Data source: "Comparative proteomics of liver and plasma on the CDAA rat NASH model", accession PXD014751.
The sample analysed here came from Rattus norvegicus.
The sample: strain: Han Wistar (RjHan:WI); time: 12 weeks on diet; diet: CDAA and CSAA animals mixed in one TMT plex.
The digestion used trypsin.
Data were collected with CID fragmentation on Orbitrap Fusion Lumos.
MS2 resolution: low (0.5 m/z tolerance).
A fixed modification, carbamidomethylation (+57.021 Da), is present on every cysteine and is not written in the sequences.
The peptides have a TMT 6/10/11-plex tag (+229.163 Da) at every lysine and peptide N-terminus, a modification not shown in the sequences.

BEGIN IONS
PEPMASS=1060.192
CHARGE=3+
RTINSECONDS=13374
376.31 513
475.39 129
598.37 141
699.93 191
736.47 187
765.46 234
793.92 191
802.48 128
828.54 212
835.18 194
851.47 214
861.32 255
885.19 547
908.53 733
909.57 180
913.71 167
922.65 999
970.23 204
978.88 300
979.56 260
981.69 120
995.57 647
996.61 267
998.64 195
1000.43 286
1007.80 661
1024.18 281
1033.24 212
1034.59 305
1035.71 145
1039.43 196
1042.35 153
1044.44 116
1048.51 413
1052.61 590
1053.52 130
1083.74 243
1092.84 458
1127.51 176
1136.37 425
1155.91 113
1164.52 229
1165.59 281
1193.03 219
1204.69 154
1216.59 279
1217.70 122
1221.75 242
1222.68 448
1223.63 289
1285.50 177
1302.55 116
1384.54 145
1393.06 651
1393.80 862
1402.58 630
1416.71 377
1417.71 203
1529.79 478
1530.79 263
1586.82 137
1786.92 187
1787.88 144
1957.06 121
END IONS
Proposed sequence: M(ox)YCDGQSESILGSLGLGLGSGDCTVK
Estimated confidence: 90%
Next best: n/a
Chemical formula: C127[13C]8H222N32[15N]2O47S3 | Matched intensity: 74% | Bonds covered: 17 of 25 | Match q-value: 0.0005 | Source protein: Aflatoxin B1 aldehyde reductase member 2 (Akr7a2, Q8CG45) | Position in protein: 84-109 | Taxon: Rattus norvegicus | Precursor neutral mass: 3177.554 Da | Peptide ends: one end was not made by the enzyme | Residues the ladder does not order: M1-Q6, S7-E8, S9-I10, S13-L14
Peaks accounted for: 376.31 is y(1); 475.39 is y(2); 736.47 is y(4); 765.46 is b(11)(2+); 793.92 is b(12)(2+); 828.54 is b(13)-H2O(2+); 851.47 is y(5); 885.19 is b(14)-H2O(2+); 908.53 is y(6); 909.57 is y(6) iso1; 913.71 is b(15)-H2O(2+); 922.65 is b(15)(2+); 970.23 is b(16)-H2O(2+); 978.88 is b(16)(2+); 995.57 is y(7); 996.61 is y(7) iso1; 998.64 is b(17)-H2O(2+); 1000.43 is b(6); 1007.80 is b(17)(2+); 1034.59 is y(8)-H2O; 1035.71 is y(8)-H2O iso1; 1052.61 is y(8); 1053.52 is y(8) iso1; 1083.74 is b(19)-H2O(2+); 1092.84 is b(19)(2+); 1136.37 is b(20)(2+); 1155.91 is b(21)-H2O(2+); 1164.52 is b(21)(2+); 1165.59 is y(9); 1204.69 is y(10)-H2O; 1216.59 is b(8); 1217.70 is b(8) iso1; 1222.68 is y(10); 1223.63 is y(10) iso1; 1285.50 is b(9)-H2O; 1302.55 is b(23)(2+); 1402.58 is b(25)(2+); 1416.71 is b(10); 1417.71 is b(10) iso1; 1529.79 is b(11); 1530.79 is b(11) iso1; 1586.82 is b(12); 1786.92 is b(14); 1787.88 is b(14) iso1; 1957.06 is b(16)